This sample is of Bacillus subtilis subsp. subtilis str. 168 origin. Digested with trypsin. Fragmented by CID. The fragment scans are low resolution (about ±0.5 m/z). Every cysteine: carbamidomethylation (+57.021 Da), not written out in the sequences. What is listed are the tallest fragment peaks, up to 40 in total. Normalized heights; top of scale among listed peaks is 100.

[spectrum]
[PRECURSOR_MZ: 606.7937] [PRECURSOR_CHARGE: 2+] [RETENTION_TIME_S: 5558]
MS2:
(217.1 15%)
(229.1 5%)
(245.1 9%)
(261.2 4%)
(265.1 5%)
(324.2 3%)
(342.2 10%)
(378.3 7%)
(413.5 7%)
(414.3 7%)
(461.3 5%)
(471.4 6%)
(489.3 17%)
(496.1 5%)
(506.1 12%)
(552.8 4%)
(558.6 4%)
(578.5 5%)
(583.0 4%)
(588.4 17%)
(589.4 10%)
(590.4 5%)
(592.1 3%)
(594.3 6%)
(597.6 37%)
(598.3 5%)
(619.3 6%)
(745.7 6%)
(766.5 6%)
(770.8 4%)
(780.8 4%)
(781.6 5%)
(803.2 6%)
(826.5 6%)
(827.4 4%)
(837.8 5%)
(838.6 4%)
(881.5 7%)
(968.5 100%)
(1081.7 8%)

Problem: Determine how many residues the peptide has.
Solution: The peptide is 10 residues long.

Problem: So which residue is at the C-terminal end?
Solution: Lysine [K].

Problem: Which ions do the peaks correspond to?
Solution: a2 = 217.1, b2 = 245.1, y4-NH3 = 489.3, y4 = 506.1, b5 = 594.3, parent-H2O^2+ = 597.6, y5 = 619.3, y6 = 766.5, y7 = 881.5, y8 = 968.5, y9 = 1081.7

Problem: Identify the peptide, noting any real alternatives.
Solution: MISDFLTEEK
Certainty: 0.99

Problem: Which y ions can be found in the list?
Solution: y4, y5, y6, y7, y8 and y9.

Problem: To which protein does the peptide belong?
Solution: Protein-glutamate methylesterase/protein-glutamine glutaminase (cheB, Q05522), residues 16 to 25.

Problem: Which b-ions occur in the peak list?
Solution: b2 and b5.